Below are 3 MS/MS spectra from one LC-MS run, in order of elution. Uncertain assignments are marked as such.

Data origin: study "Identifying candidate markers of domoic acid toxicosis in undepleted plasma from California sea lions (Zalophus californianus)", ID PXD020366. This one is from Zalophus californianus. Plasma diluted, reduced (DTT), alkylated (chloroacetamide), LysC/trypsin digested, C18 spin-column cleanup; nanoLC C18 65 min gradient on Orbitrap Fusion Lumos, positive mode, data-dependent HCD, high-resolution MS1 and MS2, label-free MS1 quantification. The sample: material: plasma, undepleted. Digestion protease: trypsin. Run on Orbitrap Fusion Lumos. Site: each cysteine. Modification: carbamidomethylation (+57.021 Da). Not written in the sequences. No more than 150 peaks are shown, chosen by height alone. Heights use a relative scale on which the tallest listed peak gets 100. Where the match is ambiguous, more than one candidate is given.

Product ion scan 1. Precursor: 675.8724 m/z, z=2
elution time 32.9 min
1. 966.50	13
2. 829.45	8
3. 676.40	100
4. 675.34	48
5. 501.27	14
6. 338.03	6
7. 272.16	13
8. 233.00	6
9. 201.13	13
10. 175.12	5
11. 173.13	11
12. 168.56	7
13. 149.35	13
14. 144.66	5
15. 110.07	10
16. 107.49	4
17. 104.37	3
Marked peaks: 501.27 -> y4; 829.45 -> y7 +TLN; 966.50 -> y8 +H; 201.13 -> b2 +TV; 272.16 -> b3 +A; 173.13 -> a2; 110.07 -> imm H
Peptide call: TVAIHTLNPEQK
Chance of being right: 0.90
Lower-ranked matches: none
PTMs: none; Calculated monoisotopic mass: 1349.7303 Da; Matched intensity: 29%

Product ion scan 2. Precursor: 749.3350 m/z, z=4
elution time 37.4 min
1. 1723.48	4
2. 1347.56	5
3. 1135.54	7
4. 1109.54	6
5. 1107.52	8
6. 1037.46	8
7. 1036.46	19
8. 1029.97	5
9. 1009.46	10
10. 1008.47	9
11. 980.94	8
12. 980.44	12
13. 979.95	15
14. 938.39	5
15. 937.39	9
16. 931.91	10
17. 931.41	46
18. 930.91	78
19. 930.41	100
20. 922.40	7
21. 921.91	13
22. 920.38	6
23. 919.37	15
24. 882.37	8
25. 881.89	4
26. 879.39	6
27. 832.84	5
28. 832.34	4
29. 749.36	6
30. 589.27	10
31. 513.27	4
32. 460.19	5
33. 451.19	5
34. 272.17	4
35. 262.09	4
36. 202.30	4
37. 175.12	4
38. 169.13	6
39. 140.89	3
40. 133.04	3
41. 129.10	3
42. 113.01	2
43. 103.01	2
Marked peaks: 175.12 -> y1 +R; 879.39 -> y8; 1347.56 -> y12; 832.34 -> y14^2+ +CR; 881.89 -> y15^2+ +V; 930.41 -> y16^2+ +P; 979.95 -> y17^2+ +V; 589.27 -> b5; 937.39 -> b8 +CST; 1036.46 -> b9 +V; 1135.54 -> b10 +V; 921.91 -> y16-NH3^2+; 919.37 -> b8-H2O; 460.19 -> b8-H2O^2+; 1008.47 -> a9; 1107.52 -> a10; 262.09 -> internal TC; 133.04 -> imm C(cam); 832.84 -> y14^2+ M+1; 920.38 -> b8-H2O M+1; 922.40 -> y16-NH3^2+ M+1; 930.91 -> y16^2+ M+1; 931.41 -> y16^2+ M+2; 931.91 -> y16^2+ M+3; 938.39 -> b8 M+1; 980.44 -> y17^2+ M+1; 980.94 -> y17^2+ M+2; 1009.46 -> a9 M+1; 1037.46 -> b9 M+1
Peptide call: YRGPDCSTVVPVCRPNPCQNGGTCSR
Chance of being right: 0.90
Lower-ranked matches: none
PTMs: only the fixed ones; Calculated monoisotopic mass: 2993.3113 Da; Matched intensity: 88%

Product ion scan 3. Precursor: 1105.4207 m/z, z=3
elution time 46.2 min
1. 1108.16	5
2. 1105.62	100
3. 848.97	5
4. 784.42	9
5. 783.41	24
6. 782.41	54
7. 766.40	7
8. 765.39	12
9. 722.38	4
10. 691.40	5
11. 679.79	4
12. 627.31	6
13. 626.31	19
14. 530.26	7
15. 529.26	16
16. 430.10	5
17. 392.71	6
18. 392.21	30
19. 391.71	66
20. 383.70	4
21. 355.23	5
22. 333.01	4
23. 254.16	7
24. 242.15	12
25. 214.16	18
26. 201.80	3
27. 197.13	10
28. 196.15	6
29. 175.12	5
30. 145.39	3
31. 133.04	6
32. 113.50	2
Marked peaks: 175.12 -> y1 +R; 529.26 -> y4 +PPC; 782.41 -> y6 +PR; 391.71 -> y6^2+; 679.79 -> y11^2+; 242.15 -> b2 +QL; 355.23 -> b3 +L; 765.39 -> y6-NH3; 214.16 -> a2; 254.16 -> internal PR; 133.04 -> imm C(cam); 392.21 -> y6^2+ M+1; 392.71 -> y6^2+ M+2; 530.26 -> y4 M+1; 766.40 -> y6-NH3 M+1; 783.41 -> y6 M+1; 784.42 -> y6 M+2
Peptide call: QLLCNGDNDCGDFSDEDDCEGDPRPPCR selected as M+1
Chance of being right: 0.30
Lower-ranked matches: QLLCN[+0.9840]GDNDCGDFSDEDDCEGDPRPPCR (0.25)
The extra dalton could be deamidation or an isotope peak.